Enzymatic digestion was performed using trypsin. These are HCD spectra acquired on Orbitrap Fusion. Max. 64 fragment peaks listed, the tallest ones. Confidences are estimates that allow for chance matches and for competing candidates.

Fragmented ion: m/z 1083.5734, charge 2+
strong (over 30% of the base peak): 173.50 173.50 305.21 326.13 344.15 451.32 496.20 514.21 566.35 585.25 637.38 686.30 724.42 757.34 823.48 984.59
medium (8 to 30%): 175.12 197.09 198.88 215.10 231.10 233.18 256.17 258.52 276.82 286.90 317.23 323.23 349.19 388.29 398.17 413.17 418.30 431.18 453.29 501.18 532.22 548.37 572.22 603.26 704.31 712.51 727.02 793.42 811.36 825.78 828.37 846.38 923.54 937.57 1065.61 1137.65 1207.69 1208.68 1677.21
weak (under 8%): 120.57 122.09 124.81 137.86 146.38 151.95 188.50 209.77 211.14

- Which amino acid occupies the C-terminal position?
  Lysine (K)

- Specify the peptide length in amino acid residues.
  19 amino acid residues.

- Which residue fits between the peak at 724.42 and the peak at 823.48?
  The residue matching the gap of 99.06 is valine (V), residue mass 99.07.

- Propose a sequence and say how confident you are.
  (+42.01)-ATESTATAAIAAELVSADK(+304.21) (0.99)

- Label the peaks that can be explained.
  - y1, 451.32
- b6-H2O, 585.25
- y4, 724.42
- b8-H2O, 757.34
- y2, 566.35
- b3-H2O, 326.13
- b5-H2O, 514.21
- b7-H2O, 686.30
- y5, 823.48
- y3, 637.38
- b3, 344.15
- intact tag, 305.21
- b9, 846.38
- b6, 603.26
- b7, 704.31
- b4, 431.18
- b4-H2O, 413.17
- b2-H2O, 197.09
- y9, 1207.69
- y7, 1065.61
- b9-H2O, 828.37
- b2, 215.10
- int(TE), 231.10
- b5, 532.22
- int(AAI), 256.17

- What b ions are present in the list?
  b2, b3, b4, b5, b6, b7 and b9.

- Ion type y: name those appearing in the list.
  y1, y2, y3, y4, y5, y7 and y9.

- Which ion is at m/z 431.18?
  m/z 431.18 represents b4, namely the first 4 residues (ATES), charge 1+.

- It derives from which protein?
  Nuclear autoantigenic sperm protein (Nasp, Q66HD3), residues 2 to 20.